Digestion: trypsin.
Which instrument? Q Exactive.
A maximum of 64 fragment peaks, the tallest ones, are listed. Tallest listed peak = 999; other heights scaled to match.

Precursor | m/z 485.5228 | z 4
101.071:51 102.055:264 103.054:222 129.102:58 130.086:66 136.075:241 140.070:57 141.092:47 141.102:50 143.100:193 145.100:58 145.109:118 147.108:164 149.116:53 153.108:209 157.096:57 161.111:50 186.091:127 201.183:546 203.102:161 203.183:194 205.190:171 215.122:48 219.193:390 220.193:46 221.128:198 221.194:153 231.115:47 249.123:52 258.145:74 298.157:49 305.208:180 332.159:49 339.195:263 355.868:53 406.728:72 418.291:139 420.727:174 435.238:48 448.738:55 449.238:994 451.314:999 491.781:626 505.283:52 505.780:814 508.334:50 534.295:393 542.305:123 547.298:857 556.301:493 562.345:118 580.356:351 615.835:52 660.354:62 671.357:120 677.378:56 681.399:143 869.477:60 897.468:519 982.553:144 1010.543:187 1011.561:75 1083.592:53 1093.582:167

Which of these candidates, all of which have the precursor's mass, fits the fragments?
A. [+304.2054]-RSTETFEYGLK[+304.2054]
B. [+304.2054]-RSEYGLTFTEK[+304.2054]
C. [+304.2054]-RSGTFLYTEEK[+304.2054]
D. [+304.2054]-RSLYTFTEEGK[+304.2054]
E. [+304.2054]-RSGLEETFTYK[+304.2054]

It's B: [+304.2054]-RSEYGLTFTEK[+304.2054].

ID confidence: very high, 99%
Fragment annotation:
102.055: immonium E
136.075: immonium Y
221.128: TF-CO internal
249.123: TF internal
305.208: whole tag
339.195: b3++
420.727: b4++
449.238: b5++
451.314: y1+
505.780: b6++
547.298: b7-H2O++
556.301: b7++
562.345: y2-H2O+
580.356: y2+
660.354: b3-NH3+
671.357: b9-H2O++
677.378: b3+
681.399: y3+
869.477: a5+
897.468: b5+
982.553: a6+
1010.543: b6+
1093.582: b7-H2O+